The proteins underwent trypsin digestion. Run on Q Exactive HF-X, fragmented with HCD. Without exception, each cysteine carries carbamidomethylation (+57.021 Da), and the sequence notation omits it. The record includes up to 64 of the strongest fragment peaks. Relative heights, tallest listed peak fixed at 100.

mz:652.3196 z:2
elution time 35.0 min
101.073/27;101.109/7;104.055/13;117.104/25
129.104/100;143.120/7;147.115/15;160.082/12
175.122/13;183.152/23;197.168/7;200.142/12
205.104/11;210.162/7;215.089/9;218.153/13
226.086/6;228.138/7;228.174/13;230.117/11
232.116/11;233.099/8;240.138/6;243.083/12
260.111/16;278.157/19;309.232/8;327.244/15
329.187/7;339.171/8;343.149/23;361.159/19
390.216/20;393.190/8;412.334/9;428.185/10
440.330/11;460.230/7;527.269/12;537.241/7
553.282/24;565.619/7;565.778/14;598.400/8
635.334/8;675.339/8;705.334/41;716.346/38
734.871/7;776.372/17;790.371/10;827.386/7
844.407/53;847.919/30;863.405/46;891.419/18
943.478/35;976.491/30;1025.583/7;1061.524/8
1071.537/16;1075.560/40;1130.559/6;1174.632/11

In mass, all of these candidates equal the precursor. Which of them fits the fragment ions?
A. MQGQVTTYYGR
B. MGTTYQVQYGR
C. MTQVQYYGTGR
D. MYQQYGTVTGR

C. The matched b and y ions number 2 for A, 1 for B, 10 for C and 1 for D.

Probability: 0.99
Labelled peaks:
101.073: imm Q
104.055: imm M
175.122: y1+
205.104: a2+
215.089: b2-H2O+
233.099: b2+
329.187: internal-TQV
343.149: b3-H2O+
361.159: b3+
390.216: y4+
460.230: b4+
527.269: y9-H2O++
553.282: y5+
716.346: y6+
827.386: y7-NH3+
844.407: y7+
943.478: y8+
1071.537: y9+
Probably co-isolated: KVVISAPASGDMK/2 at m/z 651.87, with y1+ 147.115, b2+ 228.174, y2+ 278.157, b3+ 327.244, b4+ 440.330, y5+ 537.241, b6+ 598.400, y7+ 705.334, y8+ 776.372, y9+ 863.405, y10+ 976.491, b11+ 1025.583, y11+ 1075.560, y12+ 1174.632